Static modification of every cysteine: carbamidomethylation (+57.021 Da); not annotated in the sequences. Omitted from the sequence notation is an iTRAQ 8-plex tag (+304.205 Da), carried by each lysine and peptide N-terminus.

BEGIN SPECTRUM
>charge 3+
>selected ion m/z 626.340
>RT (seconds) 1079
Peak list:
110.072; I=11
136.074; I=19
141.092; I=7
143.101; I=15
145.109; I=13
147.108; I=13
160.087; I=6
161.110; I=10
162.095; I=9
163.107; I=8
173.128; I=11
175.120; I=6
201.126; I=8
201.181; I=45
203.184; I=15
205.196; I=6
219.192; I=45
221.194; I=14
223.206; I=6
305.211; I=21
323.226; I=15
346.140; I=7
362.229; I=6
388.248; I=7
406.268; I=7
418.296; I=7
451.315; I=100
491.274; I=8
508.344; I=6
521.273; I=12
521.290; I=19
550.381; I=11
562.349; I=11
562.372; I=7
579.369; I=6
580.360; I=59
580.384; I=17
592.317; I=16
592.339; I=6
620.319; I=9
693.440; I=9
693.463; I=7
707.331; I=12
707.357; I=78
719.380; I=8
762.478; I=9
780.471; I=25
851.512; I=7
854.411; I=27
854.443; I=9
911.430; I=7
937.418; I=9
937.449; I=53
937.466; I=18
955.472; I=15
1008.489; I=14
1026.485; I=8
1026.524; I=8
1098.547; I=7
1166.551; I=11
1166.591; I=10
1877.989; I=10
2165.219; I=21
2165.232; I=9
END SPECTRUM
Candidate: TDADFTAASLEK
Posterior probability: 99%
Mods: only the fixed ones
Chemical formula: C68[13C]14H133N19[15N]2O28
Calculated monoisotopic mass: 1876.0039 Da
Intensity explained: 48%
Precursor neutral mass: 1875.998 Da
Residues whose order the peaks leave open: none
Peak labels:
ion	m/z
tag ion	305.211
b1	406.268
y1	451.315
b2	521.290
y2-H2O	562.349
y2	580.360
b3	592.317
y3	693.440
b4	707.357
y4-H2O	762.478
y4	780.471
y5	851.512
b5	854.411
b6-H2O	937.449
b6	955.472
b7-H2O	1008.489
b7	1026.524
b9-H2O	1166.551

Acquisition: Organism: Arachis hypogaea. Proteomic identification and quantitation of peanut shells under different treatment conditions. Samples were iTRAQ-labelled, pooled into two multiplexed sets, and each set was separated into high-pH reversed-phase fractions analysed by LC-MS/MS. Conditions of this sample: run type: fraction series; material: shell; extract: high-pH reversed-phase peptide fraction; itraq channels: mixed treatment conditions. The digest was prepared with trypsin. Tandem mass spectra were obtained on TripleTOF 5600.